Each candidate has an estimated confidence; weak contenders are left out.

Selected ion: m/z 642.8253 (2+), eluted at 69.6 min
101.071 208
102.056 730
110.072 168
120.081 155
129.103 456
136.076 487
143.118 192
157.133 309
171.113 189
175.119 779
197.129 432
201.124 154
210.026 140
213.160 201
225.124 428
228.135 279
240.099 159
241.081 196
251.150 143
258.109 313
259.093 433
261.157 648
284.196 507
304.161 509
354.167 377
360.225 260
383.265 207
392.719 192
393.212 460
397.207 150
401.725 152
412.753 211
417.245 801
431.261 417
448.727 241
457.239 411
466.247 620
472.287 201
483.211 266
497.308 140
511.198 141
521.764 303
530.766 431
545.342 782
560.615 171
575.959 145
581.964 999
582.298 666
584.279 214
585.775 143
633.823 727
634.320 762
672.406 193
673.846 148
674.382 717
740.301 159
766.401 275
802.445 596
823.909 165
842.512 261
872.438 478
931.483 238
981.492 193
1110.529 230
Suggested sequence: [-17.0265]-QLEEQEKLER - 0.99
PTMs: cyclisation to pyroglutamate on the N-terminus
Chemical formula: C54H89N15O21
Monoisotopic mass: 1283.6357 Da
Cleavages seen: 8 of 9
Protein's organism: Saccharomyces cerevisiae
Precursor neutral mass: 1283.636 Da
Order not shown by the fragments: Q1-L2
Assignments: 417.245 y3, 545.342 y4, 175.119 y1, 634.320 prec-NH3^2, 102.056 imm(E), 633.823 prec-H2O^2, 674.382 y5, 466.247 y7^2, 802.445 y6, 304.161 y2, 393.212 y6-NH3^2, 259.093 int EE, 197.129 a2, 530.766 y8^2, 225.124 b2, 457.239 y7-H2O^2, 354.167 b3, 258.109 int EQ, 521.764 y8-H2O^2, 483.211 b4, 931.483 y7, 1110.529 b9, 101.071 imm(Q), 241.081 int EE-H2O, 981.492 b8, 392.719 y6-H2O^2, 240.099 int EQ-H2O, 740.301 b6, 401.725 y6^2

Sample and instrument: Material from Saccharomyces cerevisiae was analysed. Recorded for this sample: treatment: anti-FLAG pull-down (bait Xrn1-FLAG); extract: SDS-PAGE in-gel tryptic digest. Proteins were subjected to digestion with trypsin. Fragmentation was carried out by HCD, with Q Exactive as the instrument.